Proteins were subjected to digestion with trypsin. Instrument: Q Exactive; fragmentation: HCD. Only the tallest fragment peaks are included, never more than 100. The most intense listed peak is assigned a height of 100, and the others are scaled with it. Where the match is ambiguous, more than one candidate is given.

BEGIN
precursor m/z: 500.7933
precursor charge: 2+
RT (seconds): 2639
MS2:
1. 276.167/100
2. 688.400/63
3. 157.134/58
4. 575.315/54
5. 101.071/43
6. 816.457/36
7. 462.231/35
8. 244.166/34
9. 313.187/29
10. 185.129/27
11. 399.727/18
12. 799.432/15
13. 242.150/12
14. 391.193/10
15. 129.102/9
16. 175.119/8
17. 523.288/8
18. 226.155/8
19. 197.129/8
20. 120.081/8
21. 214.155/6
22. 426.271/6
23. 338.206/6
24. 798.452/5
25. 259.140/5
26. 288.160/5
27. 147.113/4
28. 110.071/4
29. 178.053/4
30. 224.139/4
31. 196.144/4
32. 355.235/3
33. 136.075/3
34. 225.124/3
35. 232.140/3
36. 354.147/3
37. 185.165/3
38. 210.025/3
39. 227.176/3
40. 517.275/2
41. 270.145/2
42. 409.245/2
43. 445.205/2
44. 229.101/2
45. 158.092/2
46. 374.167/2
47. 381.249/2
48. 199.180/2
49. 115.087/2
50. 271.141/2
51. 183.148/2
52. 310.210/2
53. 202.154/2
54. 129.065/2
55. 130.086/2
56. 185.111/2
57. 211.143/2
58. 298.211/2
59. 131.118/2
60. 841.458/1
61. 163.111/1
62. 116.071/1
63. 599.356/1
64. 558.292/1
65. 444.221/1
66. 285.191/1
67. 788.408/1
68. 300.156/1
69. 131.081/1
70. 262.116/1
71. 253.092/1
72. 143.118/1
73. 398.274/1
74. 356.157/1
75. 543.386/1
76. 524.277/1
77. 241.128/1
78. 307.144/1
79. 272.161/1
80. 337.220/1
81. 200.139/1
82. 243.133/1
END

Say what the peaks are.
175.119: y1 +R; 276.167: y2 +T; 391.193: y3 +D; 462.231: y4 +A; 575.315: y5 +L; 288.160: y5²⁺; 688.400: y6 +L; 816.457: y7 +Q; 185.129: b2 +AL; 313.187: b3 +Q; 426.271: b4 +L; 158.092: y1-NH3; 259.140: y2-NH3; 374.167: y3-NH3; 444.221: y4-H2O; 445.205: y4-NH3; 558.292: y5-NH3; 798.452: y7-H2O; 799.432: y7-NH3; 399.727: y7-H2O²⁺; 409.245: b4-NH3; 157.134: a2; 285.191: a3; 398.274: a4; 199.180: LL-CO internal; 214.155: LQ-CO internal; 227.176: LL internal; 242.150: LQ internal; 298.211: LLA internal; 300.156: LAD internal; 355.235: LQL internal; 101.071: immonium Q

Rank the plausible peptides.
ALQLLADTR
Match confidence: very high

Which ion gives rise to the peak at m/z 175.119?
The m/z 175.119 peak is y1, meaning the last residue (R), charge 1+.

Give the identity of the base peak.
The signal at m/z 276.167 is annotated y2: the last 2 residues (TR), charge 1+.

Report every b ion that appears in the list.
b2, b3 and b4.